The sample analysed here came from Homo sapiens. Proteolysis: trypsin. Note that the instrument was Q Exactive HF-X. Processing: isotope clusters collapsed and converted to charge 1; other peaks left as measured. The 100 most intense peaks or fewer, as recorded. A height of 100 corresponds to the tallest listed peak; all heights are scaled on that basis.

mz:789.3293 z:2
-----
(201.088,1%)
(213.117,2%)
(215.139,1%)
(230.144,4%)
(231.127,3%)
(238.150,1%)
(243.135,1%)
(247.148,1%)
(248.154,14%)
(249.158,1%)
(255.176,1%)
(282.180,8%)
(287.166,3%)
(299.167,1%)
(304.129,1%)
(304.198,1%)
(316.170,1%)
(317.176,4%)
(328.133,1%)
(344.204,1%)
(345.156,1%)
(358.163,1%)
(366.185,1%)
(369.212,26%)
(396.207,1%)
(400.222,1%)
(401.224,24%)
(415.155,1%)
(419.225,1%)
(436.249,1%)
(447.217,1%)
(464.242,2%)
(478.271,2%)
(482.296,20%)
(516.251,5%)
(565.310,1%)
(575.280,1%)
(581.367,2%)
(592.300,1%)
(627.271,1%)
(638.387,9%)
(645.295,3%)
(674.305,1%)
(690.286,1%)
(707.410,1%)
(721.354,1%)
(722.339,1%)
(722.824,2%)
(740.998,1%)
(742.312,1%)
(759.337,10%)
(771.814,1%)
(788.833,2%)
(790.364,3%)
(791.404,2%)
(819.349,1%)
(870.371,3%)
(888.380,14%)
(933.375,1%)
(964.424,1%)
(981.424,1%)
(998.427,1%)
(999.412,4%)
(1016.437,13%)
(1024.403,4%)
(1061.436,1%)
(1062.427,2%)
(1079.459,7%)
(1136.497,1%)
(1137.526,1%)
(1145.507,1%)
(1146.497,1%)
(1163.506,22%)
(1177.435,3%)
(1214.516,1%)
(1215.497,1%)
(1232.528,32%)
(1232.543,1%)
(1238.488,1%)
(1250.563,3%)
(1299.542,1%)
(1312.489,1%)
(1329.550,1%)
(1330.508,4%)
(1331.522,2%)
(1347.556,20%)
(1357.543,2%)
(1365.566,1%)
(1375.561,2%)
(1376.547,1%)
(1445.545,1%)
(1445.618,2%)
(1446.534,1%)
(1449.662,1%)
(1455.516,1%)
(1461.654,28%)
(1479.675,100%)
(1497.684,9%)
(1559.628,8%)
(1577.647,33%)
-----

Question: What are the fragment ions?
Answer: y2 = 344.20, y3 = 401.22, y4 = 516.25, y5 = 645.30, y6 = 759.34, y7 = 888.38, y8 = 1016.44, y9 = 1163.51, y10 = 1330.51, y11 = 1445.55, b2 = 248.15, b3 = 415.16, b5 = 690.29, b9 = 1177.44, y6-NH3 = 742.31, y7-H2O = 870.37, y8-H2O = 998.43, y8-NH3 = 999.41, y10-H3PO4 = 1232.53, y10-H2O = 1312.49, y11-H3PO4 = 1347.56, b2-H2O = 230.14, b2-NH3 = 231.13, b3-H3PO4 = 317.18, b4-H3PO4 = 464.24, b5-H3PO4 = 592.30, b8-H3PO4 = 964.42, b9-H3PO4 = 1079.46, b11-H3PO4 = 1299.54, parent = 1577.65, b2 13C = 249.16, y10 13C = 1331.52

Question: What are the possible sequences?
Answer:
1. K[+4.0251]DS[+79.9663]FQENEDGYR[+6.0201] 0.99

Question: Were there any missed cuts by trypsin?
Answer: It has none.

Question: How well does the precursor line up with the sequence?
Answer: The theoretical m/z is 789.3293, which gives an error of 0.0 ppm.

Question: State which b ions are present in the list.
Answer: b2, b3, b5 and b9.

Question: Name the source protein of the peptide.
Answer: Terminal uridylyltransferase 7 (TUT7, Q5VYS8), residues 130 to 141.